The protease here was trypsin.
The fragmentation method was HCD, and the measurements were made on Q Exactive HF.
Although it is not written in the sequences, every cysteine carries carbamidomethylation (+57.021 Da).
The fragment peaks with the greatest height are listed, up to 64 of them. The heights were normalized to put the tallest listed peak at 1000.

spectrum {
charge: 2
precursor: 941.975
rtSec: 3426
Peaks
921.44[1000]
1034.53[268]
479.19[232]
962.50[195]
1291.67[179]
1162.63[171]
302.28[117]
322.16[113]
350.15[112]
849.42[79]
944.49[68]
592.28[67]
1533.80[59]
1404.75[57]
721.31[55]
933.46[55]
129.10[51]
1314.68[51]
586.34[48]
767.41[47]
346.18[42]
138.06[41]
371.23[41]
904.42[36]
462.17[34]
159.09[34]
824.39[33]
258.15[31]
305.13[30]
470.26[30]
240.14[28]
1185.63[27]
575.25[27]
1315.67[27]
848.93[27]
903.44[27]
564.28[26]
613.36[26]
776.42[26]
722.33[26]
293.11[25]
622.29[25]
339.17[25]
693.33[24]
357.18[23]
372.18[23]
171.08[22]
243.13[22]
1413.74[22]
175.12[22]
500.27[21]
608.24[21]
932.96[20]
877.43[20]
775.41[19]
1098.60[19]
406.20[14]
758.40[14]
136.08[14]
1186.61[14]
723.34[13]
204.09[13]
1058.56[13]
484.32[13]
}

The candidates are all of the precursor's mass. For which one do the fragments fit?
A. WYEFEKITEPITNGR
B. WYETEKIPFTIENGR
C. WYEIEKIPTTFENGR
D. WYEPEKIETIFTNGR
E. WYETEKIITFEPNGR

C

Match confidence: 0.99
Peak identities: {"y1": 175.12, "y3": 346.18, "y5": 622.29, "y6": 723.34, "y7": 824.39, "y8": 921.44, "y9": 1034.53, "y10": 1162.63, "y11": 1291.67, "y12": 1404.75, "y13": 1533.80, "y13 2+": 767.41, "y14 2+": 848.93, "b2": 350.15, "b3": 479.19, "b4": 592.28, "b5": 721.31, "b6": 849.42, "b7": 962.50, "y8-H2O": 903.44, "y8-NH3": 904.42, "y13-H2O 2+": 758.40, "b7-H2O": 944.49, "a2": 322.16, "a4": 564.28, "a5": 693.33, "parent-H2O 2+": 932.96, "parent-NH3 2+": 933.46, "int EK-H2O": 240.14, "int EI": 243.13, "int EK": 258.15, "int YE": 293.11, "int IEK": 371.23, "int EIE": 372.18, "int YEI": 406.20, "int IEKI": 484.32, "int EIEK": 500.27, "Imm-Y": 136.08, "Imm-W": 159.09}